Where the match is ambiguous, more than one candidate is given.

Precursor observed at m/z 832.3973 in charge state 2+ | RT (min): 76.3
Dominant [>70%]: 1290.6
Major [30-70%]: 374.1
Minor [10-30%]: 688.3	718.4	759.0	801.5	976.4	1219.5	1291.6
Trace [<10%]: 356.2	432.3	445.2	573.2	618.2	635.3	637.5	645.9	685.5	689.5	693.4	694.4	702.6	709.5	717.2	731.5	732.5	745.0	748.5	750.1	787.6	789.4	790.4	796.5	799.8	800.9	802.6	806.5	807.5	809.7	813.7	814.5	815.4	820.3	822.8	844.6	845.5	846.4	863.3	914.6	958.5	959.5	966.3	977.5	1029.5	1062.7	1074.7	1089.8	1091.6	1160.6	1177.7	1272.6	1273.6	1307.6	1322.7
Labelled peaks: 374.1 = y3 +PEE, 445.2 = y4 +A, 573.2 = y5 +K, 688.3 = y6 +D, 801.5 = y7 +I, 914.6 = y8 +L, 1029.5 = y9 +D, 1160.6 = y10 +M, 1307.6 = y11 +F, 718.4 = y12 2+ +Q, 635.3 = b5, 863.3 = b7 +DL, 976.4 = b8 +I, 1091.6 = b9 +D, 1219.5 = b10 +K, 1290.6 = b11 +A, 759.0 = b13 2+ +PE, 618.2 = b5-NH3, 959.5 = b8-NH3, 1272.6 = b11-H2O, 750.1 = b6 or b13-H2O 2+, 689.5 = y6 M+1, 802.6 = y7 M+1, 977.5 = b8 M+1, 1291.6 = b11 M+1
Possible sequences:
* LDQFMDLIDKAPEE: high
PTMs: none | Elemental formula: C73H114N16O26S | Error: -0.6 ppm | Matched intensity: 74% | Bonds covered: 11 of 13 | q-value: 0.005 | Precursor neutral mass: 1662.780 Da | Termini: one end was not made by the enzyme | Order not shown by the fragments: L1-D2, P12-E13

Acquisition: Protein digestion was performed with trypsin. The fragmentation method was CID, and the measurements were made on LTQ Orbitrap Velos. The fragment scans are low resolution (about ±0.5 m/z).